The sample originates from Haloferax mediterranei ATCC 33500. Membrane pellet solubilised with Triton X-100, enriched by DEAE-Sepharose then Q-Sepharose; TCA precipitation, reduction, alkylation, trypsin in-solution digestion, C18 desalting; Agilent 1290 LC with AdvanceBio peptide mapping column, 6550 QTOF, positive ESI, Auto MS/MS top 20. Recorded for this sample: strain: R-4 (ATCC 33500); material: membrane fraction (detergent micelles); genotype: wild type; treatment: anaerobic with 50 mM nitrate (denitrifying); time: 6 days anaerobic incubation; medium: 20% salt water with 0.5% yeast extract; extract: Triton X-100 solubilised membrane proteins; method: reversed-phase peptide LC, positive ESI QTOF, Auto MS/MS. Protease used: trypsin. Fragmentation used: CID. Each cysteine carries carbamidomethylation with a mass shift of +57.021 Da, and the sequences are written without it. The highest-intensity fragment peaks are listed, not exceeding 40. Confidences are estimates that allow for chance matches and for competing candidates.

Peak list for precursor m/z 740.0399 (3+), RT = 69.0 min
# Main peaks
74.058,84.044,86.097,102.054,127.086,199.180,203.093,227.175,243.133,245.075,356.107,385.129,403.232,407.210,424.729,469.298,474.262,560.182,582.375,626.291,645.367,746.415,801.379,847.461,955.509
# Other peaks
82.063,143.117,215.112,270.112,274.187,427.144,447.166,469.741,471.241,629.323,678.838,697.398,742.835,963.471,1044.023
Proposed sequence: IIIEIDEEADTETTK[+43.0058]AEVR - 0.90
Chemical formula: C93H156N24O38; Calculated mass: 2217.1012 Da; Mass error: -1.5 ppm; Observed mass: 2217.098 Da; Order not fixed by the main ion series: I3-E4, D6-E8, A9-E12, V18-R19
Labelled peaks: a2 (199.180), b2 (227.175), imm. E (102.054), y4 (474.262), y5 (645.367), imm. E-18 (84.044), y7 (847.461), int(DE) (245.075), y6 (746.415), b4 (469.298), y3 (403.232), b5 (582.375), b8 (955.509), imm. L/I (86.097), int(IE) (243.133), y18-18^2 (1044.023), int(IEID) (471.241), y2 (274.187)